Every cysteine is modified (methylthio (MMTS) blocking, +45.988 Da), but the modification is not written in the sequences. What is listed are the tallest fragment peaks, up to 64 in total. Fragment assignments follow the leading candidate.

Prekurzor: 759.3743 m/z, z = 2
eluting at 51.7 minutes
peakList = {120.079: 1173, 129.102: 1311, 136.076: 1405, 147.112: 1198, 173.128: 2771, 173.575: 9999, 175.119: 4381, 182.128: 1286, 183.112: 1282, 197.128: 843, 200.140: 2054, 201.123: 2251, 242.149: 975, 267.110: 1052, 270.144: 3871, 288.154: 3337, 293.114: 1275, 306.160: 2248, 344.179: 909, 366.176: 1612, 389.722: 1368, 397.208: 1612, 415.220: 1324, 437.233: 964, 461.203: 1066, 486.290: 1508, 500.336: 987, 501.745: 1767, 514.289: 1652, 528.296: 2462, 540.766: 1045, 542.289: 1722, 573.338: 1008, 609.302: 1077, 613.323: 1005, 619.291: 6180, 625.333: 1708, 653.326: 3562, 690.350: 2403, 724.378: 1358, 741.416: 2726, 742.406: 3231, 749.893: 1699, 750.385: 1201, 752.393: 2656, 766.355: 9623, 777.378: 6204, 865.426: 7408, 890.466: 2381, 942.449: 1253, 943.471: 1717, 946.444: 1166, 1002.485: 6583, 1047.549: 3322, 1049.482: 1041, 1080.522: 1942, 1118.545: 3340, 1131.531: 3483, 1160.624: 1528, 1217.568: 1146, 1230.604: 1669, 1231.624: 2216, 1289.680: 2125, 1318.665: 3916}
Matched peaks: imm(F) (120.079), y(1) (175.119), b(3)-H2O (270.144), b(3) (288.154), y(2) (306.160), internal VEH (366.176), internal FPSE (461.203), y(8)(2+) (501.745), y(5) (619.291), a(6) (625.333), b(6) (653.326), b(7) (752.393), y(6) (766.355), y(7) (865.426), y(8) (1002.485), y(9) (1131.531), y(10) (1230.604)
Candidate sequences: {"SSIVEHVFPSEMR": 0.98}
PTMs: none; Chemical formula: C66H104N18O21S; Monoisotopic mass: 1516.7344 Da; Precursor error: -0.2 ppm; Matched intensity: 40%; Cleavages seen: 8 of 12; Precursor neutral mass: 1516.734 Da; Residues whose order the peaks leave open: S1-I3, P9-E11
Likely co-fragmented peptide: TVSLNNLSADEVTR/2 at m/z 759.89, with b(2) (201.123), b(7) (742.406), y(7) (777.378), y(10) (1118.545), y(11) (1231.624), y(12) (1318.665)

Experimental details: Derived from Mus musculus. The study compares the lacrimal gland proteome of a mouse model of Sjögren's disease and aqueous-deficient dry eye with wild-type control mice. Lacrimal glands from 38-week-old male NOD-derived NOR/LtJ mice and age- and sex-matched BALB/c controls were analysed by label-free quantitative proteomics. Conditions of this sample: material: lacrimal gland; strain: NOR/LtJ (NOD-derived); health: Sjögren's disease model (dry eye); time: 38 weeks of age; extract: urea lysate, S-Trap tryptic digest. Protease: trypsin. Note that the data were acquired on Orbitrap Fusion ETD with HCD fragmentation.